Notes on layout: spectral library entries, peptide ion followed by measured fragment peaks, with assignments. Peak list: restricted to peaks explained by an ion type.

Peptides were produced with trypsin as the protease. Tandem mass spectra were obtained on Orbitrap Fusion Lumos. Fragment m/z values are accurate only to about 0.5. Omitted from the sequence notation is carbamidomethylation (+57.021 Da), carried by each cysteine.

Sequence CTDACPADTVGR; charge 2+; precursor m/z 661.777
	234.12/5% = a2
	262.04/7% = b2
	359.10/5% = b3-H2O
	377.13/16% = b3
	432.32/7% = y4
	438.39/4% = y8²⁺
	448.18/15% = b4
	547.40/7% = y5
	608.14/8% = b5
	618.29/6% = y6
	652.73/10% = precursor-H2O²⁺
	715.41/100% = y7
	863.42/5% = a8
	875.43/39% = y8
	946.50/25% = y9
	1061.53/50% = y10
	1162.56/6% = y11
ID confidence: firm, 99%

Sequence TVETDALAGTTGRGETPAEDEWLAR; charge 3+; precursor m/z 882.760
	173.13/19% = a2
	545.34/8% = y4
	674.43/13% = y5
	789.36/10% = y6
	844.55/8% = y15²⁺
	914.65/10% = y17-H2O²⁺
	923.69/53% = y17²⁺
	959.25/73% = y18²⁺
	1015.82/40% = y19²⁺
	1051.33/51% = y20²⁺ or b21²⁺
	1086.58/22% = y9
	1108.79/34% = y21²⁺
	1144.67/13% = b22²⁺
	1158.99/19% = y22²⁺
	1187.59/12% = y10
	1214.84/27% = y23-H2O²⁺
	1223.86/100% = y23²⁺
	1373.66/11% = y12
ID confidence: firm, 99%

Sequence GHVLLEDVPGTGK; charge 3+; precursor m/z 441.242
	187.22/6% = y2-NH3
	195.17/8% = b2
	230.29/38% = y5²⁺
	294.27/27% = b3
	305.23/7% = y3
	344.30/6% = y4-H2O
	362.30/18% = y4
	379.28/4% = a4
	407.30/28% = b4
	423.26/10% = b8-H2O²⁺
	432.69/12% = b8²⁺
	459.29/100% = y5
	492.39/9% = a5
	502.35/4% = b5-H2O
	520.37/30% = b5
	558.36/6% = y6
	649.38/18% = b6
	673.34/8% = y7
	764.43/68% = b7
	863.47/5% = b8
ID confidence: firm, 99%

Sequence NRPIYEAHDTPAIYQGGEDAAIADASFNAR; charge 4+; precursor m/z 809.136
	507.36/11% = y4
	594.37/18% = y5
	599.35/18% = b10²⁺
	609.83/9% = b16³⁺
	665.38/31% = y6
	683.54/53% = b12²⁺
	731.04/8% = b13-H2O²⁺
	740.14/100% = b13²⁺
	773.46/7% = b6
	780.41/47% = y7
	821.67/47% = b14²⁺
	844.54/6% = b7
	851.47/88% = y8
	885.67/59% = b15²⁺
	914.31/15% = b16²⁺
	942.70/15% = b17²⁺
	964.46/44% = y9
	981.51/5% = b8
	1035.59/28% = y10
	1100.22/36% = b20²⁺
	1126.56/7% = b21-H2O²⁺
	1135.81/63% = b21²⁺
	1197.61/16% = b10
	1221.61/10% = y12
	1478.88/12% = b13
ID confidence: firm, 99%

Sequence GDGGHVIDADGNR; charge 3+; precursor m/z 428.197
	175.13/39% = y1
	346.19/88% = y3
	367.29/33% = b8-H2O²⁺
	461.29/82% = y4
	505.28/28% = b6-H2O
	523.29/26% = b6
	532.28/79% = y5
	555.67/28% = y11²⁺
	647.29/79% = y6
	751.40/27% = b8
	760.38/100% = y7
	859.47/59% = y8
ID confidence: firm, 99%